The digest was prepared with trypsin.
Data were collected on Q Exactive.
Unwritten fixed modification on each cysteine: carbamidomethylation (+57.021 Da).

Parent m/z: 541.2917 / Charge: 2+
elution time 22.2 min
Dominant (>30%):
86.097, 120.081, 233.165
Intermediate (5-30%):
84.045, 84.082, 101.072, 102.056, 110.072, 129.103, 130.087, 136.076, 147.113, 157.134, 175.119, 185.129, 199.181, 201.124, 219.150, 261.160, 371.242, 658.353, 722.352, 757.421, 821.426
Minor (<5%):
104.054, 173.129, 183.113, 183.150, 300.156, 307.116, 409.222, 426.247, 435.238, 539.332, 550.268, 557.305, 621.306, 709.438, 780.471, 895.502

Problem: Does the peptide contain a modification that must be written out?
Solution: Yes, it carries oxidation on M7.

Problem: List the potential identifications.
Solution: LFVTADM[Oxidation]LR, 99%

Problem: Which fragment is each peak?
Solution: imm L/I at 86.097, imm M at 104.054, imm F at 120.081, int(VT-CO) at 173.129, y1 at 175.119, int(VT-H2O) at 183.113, int(VT) at 201.124, a2 at 233.165, b2 at 261.160, y3-CH4SO at 371.242, y3 at 435.238, y4 at 550.268, y5-CH4SO at 557.305, y5 at 621.306, y6-CH4SO at 658.353, y6 at 722.352, y7-CH4SO at 757.421, y7 at 821.426
Probable second peptide in the scan: AIDAGILPGPR [z=2] - b2 at 185.129, b3 at 300.156, y4 at 426.247, y5 at 539.332, y7 at 709.438, y8 at 780.471, y9 at 895.502